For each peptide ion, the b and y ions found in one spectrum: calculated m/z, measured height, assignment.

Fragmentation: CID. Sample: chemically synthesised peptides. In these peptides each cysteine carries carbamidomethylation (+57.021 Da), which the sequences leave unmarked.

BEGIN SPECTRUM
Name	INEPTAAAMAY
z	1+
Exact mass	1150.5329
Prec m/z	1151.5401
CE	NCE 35
n	mass	rel_int	label
1	970.466	100	b10
2	899.429	59	b9
3	768.389	23	b8
4	795.371	21	y8
5	697.352	13	b7
6	924.413	6	y9
7	626.314	5	b6
8	555.277	1	b5
9	597.270	1	y6
10	698.318	1	y7
END SPECTRUM

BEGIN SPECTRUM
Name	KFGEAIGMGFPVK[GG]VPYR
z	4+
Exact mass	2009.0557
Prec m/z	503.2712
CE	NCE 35
n	mass	rel_int	label
1	435.235	100	y3
2	738.887	85	b13^2+
3	682.861	80	y11^2+
4	455.576	69	y11^3+
5	588.830	53	y9^2+
6	486.785	49	y7^2+
7	493.271	49	y12^3+
8	533.272	47	b5
9	646.356	33	b6
10	534.303	30	y4
11	436.569	29	y10^3+
12	388.724	20	y5^2+
13	525.950	20	b14^3+
14	617.818	19	b12^2+
15	560.319	18	y8^2+
16	654.350	17	y10^2+
17	519.758	16	b10^2+
18	516.950	15	y13^3+
19	323.682	14	b6^2+
20	417.713	12	b8^2+
21	703.377	12	b7
22	788.421	11	b14^2+
23	446.223	10	b9^2+
24	218.121	8	y3^2+
25	352.192	7	b7^2+
26	392.889	7	y9^3+
27	627.994	7	y16^3+
28	338.182	5	y2
29	324.859	4	y7^3+
30	438.259	4	y6^2+
31	462.235	4	b4
32	972.562	4	y7
33	373.882	3	y8^3+
34	568.284	3	b11^2+
35	1038.508	3	b10
36	267.140	2	b5^2+
37	333.192	2	b3
38	558.301	2	b15^3+
39	834.418	2	b8
40	836.948	2	b15^2+
41	891.439	2	b9
42	175.119	1	y1
43	276.171	1	b2
44	612.655	1	b16^3+
45	776.441	1	y5
END SPECTRUM

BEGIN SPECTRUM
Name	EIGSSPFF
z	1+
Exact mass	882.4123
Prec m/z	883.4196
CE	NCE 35
n	mass	rel_int	label
1	410.207	100	y3
2	718.341	31	b7
3	497.239	24	y4
4	641.293	18	y6
5	313.155	8	y2
6	474.219	7	b5
7	571.272	4	b6
8	584.271	3	y5
9	754.377	2	y7
END SPECTRUM

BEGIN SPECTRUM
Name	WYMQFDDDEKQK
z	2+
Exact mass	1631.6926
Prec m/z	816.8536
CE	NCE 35
n	mass	rel_int	label
1	1024.458	100	y8
2	642.282	91	y10^2+
3	1283.557	83	y10
4	877.390	57	y7
5	762.363	53	y6
6	1152.517	47	y9
7	350.150	38	b2
8	723.814	38	y11^2+
9	532.309	36	y4
10	647.336	28	y5
11	1101.398	19	b8
12	756.317	17	b5
13	1358.536	17	b10
14	481.190	15	b3
15	871.344	15	b6
16	403.266	13	y3
17	1486.594	13	b11
18	576.762	11	y9^2+
19	1230.441	11	b9
20	609.249	9	b4
21	743.801	9	b11^2+
22	986.371	9	b7
23	275.171	6	y2
24	1446.621	6	y11
25	512.733	4	y8^2+
26	679.772	4	b10^2+
END SPECTRUM

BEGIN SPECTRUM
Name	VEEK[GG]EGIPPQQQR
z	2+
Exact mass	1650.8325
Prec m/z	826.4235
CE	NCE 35
n	mass	rel_int	label
1	753.400	100	y6
2	899.447	63	b7
3	923.506	6	y8
4	729.341	4	b5
5	559.295	3	y4
6	712.368	3	y11^2+
7	431.236	2	y3
8	600.299	2	b4
9	647.847	2	y10^2+
10	656.347	2	y5
11	786.363	2	b6
12	866.484	2	y7
13	996.500	2	b8
14	1052.548	2	y9
15	1221.611	2	b10
16	1349.670	1	b11
17	1477.728	1	b12
END SPECTRUM

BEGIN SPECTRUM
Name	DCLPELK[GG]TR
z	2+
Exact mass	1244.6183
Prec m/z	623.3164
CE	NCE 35
n	mass	rel_int	label
1	857.484	100	y6
2	615.244	29	b5
3	565.803	25	y8^2+
4	276.167	20	y2
5	486.202	13	b4
6	389.149	12	b3
7	429.246	12	y6^2+
8	970.568	12	y7
9	518.305	10	y3
10	728.328	5	b6
11	631.389	4	y4
12	760.431	4	y5
13	1071.514	3	b8
14	536.261	2	b8^2+
END SPECTRUM

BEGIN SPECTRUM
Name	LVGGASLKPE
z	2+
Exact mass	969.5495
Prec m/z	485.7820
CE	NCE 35
n	mass	rel_int	label
1	758.404	100	y8
2	245.113	34	y2
3	213.160	25	b2
4	573.324	25	y5
5	726.451	24	b8
6	373.208	11	y3
7	398.240	11	b5
8	598.356	10	b7
9	644.361	6	y6
10	701.383	6	y7
11	429.240	5	y9^2+
12	270.181	3	b3
13	379.706	3	y8^2+
14	327.203	2	b4
15	412.255	2	b9^2+
16	857.473	2	y9
END SPECTRUM